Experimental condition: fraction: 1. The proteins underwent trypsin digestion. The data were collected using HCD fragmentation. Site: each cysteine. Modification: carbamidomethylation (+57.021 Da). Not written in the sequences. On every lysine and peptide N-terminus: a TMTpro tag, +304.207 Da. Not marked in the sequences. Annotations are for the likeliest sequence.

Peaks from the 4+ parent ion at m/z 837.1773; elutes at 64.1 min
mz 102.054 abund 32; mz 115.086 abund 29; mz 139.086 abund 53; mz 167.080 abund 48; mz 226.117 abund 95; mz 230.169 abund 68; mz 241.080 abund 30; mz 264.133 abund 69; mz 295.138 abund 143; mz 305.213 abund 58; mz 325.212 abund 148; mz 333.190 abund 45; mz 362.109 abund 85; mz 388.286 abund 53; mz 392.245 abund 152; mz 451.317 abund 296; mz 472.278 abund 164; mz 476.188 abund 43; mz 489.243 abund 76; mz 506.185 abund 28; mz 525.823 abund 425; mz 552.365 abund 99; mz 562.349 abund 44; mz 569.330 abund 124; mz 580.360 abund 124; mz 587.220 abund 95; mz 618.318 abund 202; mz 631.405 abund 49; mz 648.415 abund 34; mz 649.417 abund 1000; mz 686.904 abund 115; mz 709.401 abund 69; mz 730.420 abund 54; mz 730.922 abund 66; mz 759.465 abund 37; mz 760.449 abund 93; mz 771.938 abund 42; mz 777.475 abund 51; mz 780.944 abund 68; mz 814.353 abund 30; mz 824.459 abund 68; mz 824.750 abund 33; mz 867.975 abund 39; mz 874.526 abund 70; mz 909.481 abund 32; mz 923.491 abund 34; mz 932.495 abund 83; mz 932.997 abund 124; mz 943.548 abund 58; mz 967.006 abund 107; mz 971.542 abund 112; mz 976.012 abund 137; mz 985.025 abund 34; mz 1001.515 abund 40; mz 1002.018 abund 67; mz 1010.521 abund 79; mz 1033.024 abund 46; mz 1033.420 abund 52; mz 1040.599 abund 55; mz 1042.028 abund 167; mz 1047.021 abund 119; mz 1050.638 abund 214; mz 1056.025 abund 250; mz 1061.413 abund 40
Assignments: 451.317 y1; 552.365 y2; 649.417 y3; 325.212 y3^2+; 777.475 y4; 874.526 y5; 618.318 y8^2+; 392.245 b1; 1050.638 b4; 525.823 b4^2+; 686.904 b7^2+; 730.420 b8^2+; 780.944 b9^2+; 824.459 b10^2+; 867.975 b11^2+; 932.495 b12^2+; 976.012 b13^2+; 1056.025 b14^2+; 631.405 y3-H2O; 759.465 y4-H2O; 760.449 y4-NH3; 943.548 y6-H3PO4; 472.278 y6-H3PO4^2+; 1040.599 y7-H3PO4; 569.330 y8-H3PO4^2+; 771.938 b9-H2O^2+; 923.491 b12-H2O^2+; 967.006 b13-H2O^2+; 1047.021 b14-H2O^2+; 226.117 int(PQ); 362.109 int(PPS(ph)); 562.349 int(EK); 587.220 int(PPS(ph)PQ); 102.054 immonium E; 305.213 intact tag; 730.922 b8^2+ iso1; 932.997 b12^2+ iso1
Call: SPEKPPQSTSSESCPPS(ph)PQPTK [99%]
PTMs: phosphorylation on S17 | Error: +0.6 ppm | Matched intensity: 75% | Backbone bonds with an ion: 15 of 21 | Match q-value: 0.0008 | Measured neutral mass: 3344.680 Da